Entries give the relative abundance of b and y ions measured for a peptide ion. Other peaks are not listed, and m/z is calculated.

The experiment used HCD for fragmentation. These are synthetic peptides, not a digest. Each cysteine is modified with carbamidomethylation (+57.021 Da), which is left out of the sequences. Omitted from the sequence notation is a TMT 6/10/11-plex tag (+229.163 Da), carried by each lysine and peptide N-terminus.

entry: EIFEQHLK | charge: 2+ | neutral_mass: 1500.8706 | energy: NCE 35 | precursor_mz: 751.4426
359.213 ... 100 [b1]
376.276 ... 87 [y1]
472.297 ... 57 [b2]
489.360 ... 64 [y2]
619.365 ... 30 [b3]
626.419 ... 46 [y3]
748.408 ... 46 [b4]
754.477 ... 22 [y4]
876.466 ... 49 [b5]
883.520 ... 12 [y5]
1013.525 ... 26 [b6]
1030.588 ... 13 [y6]
1126.609 ... 9 [b7]
1143.672 ... 7 [y7]
$$$$

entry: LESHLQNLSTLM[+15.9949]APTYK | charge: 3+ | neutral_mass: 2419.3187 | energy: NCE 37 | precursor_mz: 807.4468
343.254 ... 18 [b1]
348.698 ... 84 [b4++]
369.223 ... 2 [y4++]
376.276 ... 59 [y1]
404.742 ... 2 [y5++]
405.240 ... 25 [b5++]
469.269 ... 60 [b6++]
472.297 ... 44 [b2]
526.290 ... 69 [b7++]
539.339 ... 45 [y2]
559.329 ... 71 [b3]
582.832 ... 28 [b8++]
626.348 ... 6 [b9++]
640.387 ... 29 [y3]
696.388 ... 100 [b4]
737.440 ... 89 [y4]
808.477 ... 38 [y5]
809.472 ... 53 [b5]
937.530 ... 13 [b6]
955.512 ... 5 [y6]
1051.573 ... 13 [b7]
1164.657 ... 3 [b8]
$$$$

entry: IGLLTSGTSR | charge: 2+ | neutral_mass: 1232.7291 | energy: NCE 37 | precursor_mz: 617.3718
175.119 ... 46 [y1]
262.151 ... 8 [y2]
343.254 ... 43 [b1]
363.199 ... 2 [y3]
400.276 ... 30 [b2]
420.220 ... 8 [y4]
507.252 ... 10 [y5]
513.360 ... 55 [b3]
626.444 ... 52 [b4]
721.384 ... 26 [y7]
727.492 ... 29 [b5]
814.524 ... 16 [b6]
834.468 ... 13 [y8]
871.545 ... 23 [b7]
891.489 ... 100 [y9]
972.593 ... 13 [b8]
$$$$

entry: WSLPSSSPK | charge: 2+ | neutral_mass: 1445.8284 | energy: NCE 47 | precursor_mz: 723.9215
376.276 ... 35 [y1]
416.250 ... 87 [b1]
473.328 ... 94 [y2]
503.282 ... 100 [b2]
560.361 ... 12 [y3]
616.366 ... 20 [b3]
647.393 ... 8 [y4]
734.425 ... 6 [y5]
800.450 ... 2 [b5]
831.477 ... 14 [y6]
887.482 ... 1 [b6]
1031.593 ... 1 [y8]
$$$$

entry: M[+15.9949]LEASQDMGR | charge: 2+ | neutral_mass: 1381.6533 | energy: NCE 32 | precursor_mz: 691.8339
175.119 ... 18 [y1]
363.181 ... 100 [y3]
377.206 ... 9 [b1]
619.332 ... 9 [b3]
690.369 ... 5 [b4]
693.298 ... 5 [y6]
764.336 ... 18 [y7]
893.378 ... 14 [y8]
1006.462 ... 18 [y9]
1020.487 ... 27 [b7]
$$$$

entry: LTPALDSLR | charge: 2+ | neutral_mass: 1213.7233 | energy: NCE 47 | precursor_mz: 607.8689
175.119 ... 95 [y1]
288.203 ... 9 [y2]
343.254 ... 95 [b1]
375.235 ... 100 [y3]
444.302 ... 52 [b2]
490.262 ... 6 [y4]
541.355 ... 1 [b3]
603.346 ... 4 [y5]
612.392 ... 42 [b4]
674.383 ... 4 [y6]
725.476 ... 4 [b5]
771.436 ... 17 [y7]
840.503 ... 16 [b6]
872.484 ... 6 [y8]
927.535 ... 3 [b7]
$$$$

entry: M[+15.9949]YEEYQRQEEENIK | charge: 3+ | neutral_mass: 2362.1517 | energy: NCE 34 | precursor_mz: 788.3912
376.276 ... 78 [y1]
377.206 ... 17 [b1]
489.360 ... 26 [y2]
540.269 ... 4 [b2]
603.403 ... 45 [y3]
623.292 ... 7 [b7++]
637.849 ... 8 [y8++]
669.312 ... 11 [b3]
701.878 ... 5 [y9++]
732.445 ... 36 [y4]
751.843 ... 10 [b9++]
783.410 ... 100 [y10++]
798.354 ... 23 [b4]
816.364 ... 6 [b10++]
847.931 ... 35 [y11++]
861.488 ... 33 [y5]
880.885 ... 5 [b11++]
912.452 ... 16 [y12++]
937.907 ... 11 [b12++]
961.417 ... 8 [b5]
990.531 ... 15 [y6]
993.984 ... 40 [y13++]
1089.476 ... 5 [b6]
1118.589 ... 15 [y7]
$$$$

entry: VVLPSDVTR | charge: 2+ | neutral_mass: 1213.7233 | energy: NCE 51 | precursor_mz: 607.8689
175.119 ... 78 [y1]
276.167 ... 12 [y2]
329.239 ... 100 [b1]
375.235 ... 37 [y3]
428.307 ... 79 [b2]
490.262 ... 3 [y4]
541.391 ... 38 [b3]
577.294 ... 2 [y5]
674.347 ... 8 [y6]
725.476 ... 1 [b5]
787.431 ... 2 [y7]
840.503 ... 4 [b6]
886.499 ... 2 [y8]
$$$$

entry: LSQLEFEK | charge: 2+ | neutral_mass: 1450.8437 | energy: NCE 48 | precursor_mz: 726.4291
343.254 ... 100 [b1]
376.276 ... 60 [y1]
430.286 ... 80 [b2]
505.318 ... 23 [y2]
558.345 ... 94 [b3]
652.387 ... 23 [y3]
671.429 ... 25 [b4]
781.429 ... 12 [y4]
800.472 ... 27 [b5]
894.513 ... 5 [y5]
947.540 ... 5 [b6]
1076.583 ... 2 [b7]
1109.604 ... 2 [y7]
$$$$